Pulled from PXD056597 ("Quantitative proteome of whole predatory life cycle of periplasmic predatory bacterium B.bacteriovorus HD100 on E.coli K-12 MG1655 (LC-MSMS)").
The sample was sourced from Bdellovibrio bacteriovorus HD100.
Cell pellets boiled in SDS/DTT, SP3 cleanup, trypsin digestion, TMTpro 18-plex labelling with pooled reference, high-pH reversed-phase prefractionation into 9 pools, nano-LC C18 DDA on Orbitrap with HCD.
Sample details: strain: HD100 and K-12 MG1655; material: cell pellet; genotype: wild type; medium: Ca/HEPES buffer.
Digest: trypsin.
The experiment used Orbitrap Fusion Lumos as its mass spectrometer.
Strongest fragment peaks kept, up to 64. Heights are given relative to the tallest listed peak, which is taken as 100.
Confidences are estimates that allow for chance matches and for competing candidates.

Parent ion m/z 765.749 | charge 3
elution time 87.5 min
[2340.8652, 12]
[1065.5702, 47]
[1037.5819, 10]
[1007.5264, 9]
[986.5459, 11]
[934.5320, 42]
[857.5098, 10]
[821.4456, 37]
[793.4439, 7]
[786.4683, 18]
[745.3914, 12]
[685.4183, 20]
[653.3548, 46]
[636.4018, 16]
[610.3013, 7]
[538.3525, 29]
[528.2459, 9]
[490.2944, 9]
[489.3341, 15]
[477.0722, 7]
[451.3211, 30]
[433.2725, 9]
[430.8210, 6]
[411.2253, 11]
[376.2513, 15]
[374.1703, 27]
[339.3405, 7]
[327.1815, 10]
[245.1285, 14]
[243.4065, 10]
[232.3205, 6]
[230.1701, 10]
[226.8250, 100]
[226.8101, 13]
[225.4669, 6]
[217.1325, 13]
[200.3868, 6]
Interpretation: (tmtpro)-QGYPALMPFEATFSK(tmtpro)
Posterior probability: 99%
Lower-ranked matches: none
Modifications: a TMTpro tag on the N-terminus and a TMTpro tag on K15
Elemental formula: C95[13C]14H165N19[15N]4O28S
Theoretical neutral mass: 2294.2266 Da
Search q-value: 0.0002
Taxon: Bdellovibrio bacteriovorus
Precursor neutral mass: 2294.225 Da
Assigned peaks:
- y1, 451.3211
- y2, 538.3525
- y3, 685.4183
- y4, 786.4683
- y5, 857.5098
- y6, 986.5459
- b1, 433.2725
- b2, 490.2944
- b3, 653.3548
- b5, 821.4456
- b6, 934.5320
- b7, 1065.5702
- a7, 1037.5819
- int. PF-CO, 217.1325
- int. PF, 245.1285
- int. PFE, 374.1703